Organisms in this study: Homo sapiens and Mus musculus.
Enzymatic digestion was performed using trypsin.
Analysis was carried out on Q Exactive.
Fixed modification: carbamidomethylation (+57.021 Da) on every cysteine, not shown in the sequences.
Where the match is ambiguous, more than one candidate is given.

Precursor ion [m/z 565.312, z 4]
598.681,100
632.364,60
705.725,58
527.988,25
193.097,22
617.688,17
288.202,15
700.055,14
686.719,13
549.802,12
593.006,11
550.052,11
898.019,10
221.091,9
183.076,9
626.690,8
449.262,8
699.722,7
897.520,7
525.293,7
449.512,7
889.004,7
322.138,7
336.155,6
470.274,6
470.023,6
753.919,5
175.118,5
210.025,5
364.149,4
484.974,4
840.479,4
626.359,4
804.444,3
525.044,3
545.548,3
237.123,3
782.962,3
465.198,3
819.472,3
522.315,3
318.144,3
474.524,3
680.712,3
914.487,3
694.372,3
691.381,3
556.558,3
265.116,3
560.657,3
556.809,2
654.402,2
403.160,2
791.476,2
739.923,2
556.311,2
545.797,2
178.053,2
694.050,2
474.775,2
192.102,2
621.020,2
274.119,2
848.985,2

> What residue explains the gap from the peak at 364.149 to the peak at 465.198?
For a gap of 101.049, the match is threonine (T), with residue mass 101.048.

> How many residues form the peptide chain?
18 amino acid residues.

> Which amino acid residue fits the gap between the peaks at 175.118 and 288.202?
The observed gap, 113.084, agrees with the residue mass of leucine or isoleucine (L/I), 113.084.

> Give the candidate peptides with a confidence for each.
1) [Acetyl]-TGYTPDEKLRLQQLRELR [0.99]

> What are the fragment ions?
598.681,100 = y14+++
632.364,60 = y15+++
705.725,58 = y17+++
527.988,25 = y12+++
193.097,22 = GY-CO internal
617.688,17 = ?
288.202,15 = y2
700.055,14 = ?
686.719,13 = y16+++
549.802,12 = ?
593.006,11 = ?
550.052,11 = ?
898.019,10 = y14++ iso1
221.091,9 = GY internal
183.076,9 = b2-H2O
626.690,8 = ?
449.262,8 = ?
699.722,7 = ?
897.520,7 = y14++
525.293,7 = ?
449.512,7 = ?
889.004,7 = y14-NH3++
322.138,7 = GYT internal
336.155,6 = a3
470.274,6 = ?
470.023,6 = ?
753.919,5 = ?
175.118,5 = y1
210.025,5 = ?
364.149,4 = b3
484.974,4 = y11+++
840.479,4 = y13-NH3++
626.359,4 = ?
804.444,3 = ?
525.044,3 = ?
545.548,3 = ?
237.123,3 = YT-CO internal
782.962,3 = y12-NH3++
465.198,3 = b4
819.472,3 = ?
522.315,3 = ?
318.144,3 = ?
474.524,3 = y15++++
680.712,3 = ?
914.487,3 = ?
694.372,3 = ?
691.381,3 = ?
556.558,3 = ?
265.116,3 = YT internal
560.657,3 = ?
556.809,2 = ?
654.402,2 = y10-NH3++
403.160,2 = ?
791.476,2 = y12++
739.923,2 = ?
556.311,2 = ?
545.797,2 = ?
178.053,2 = ?
694.050,2 = ?
474.775,2 = y15++++ iso1
192.102,2 = ?
621.020,2 = ?
274.119,2 = ?
848.985,2 = y13++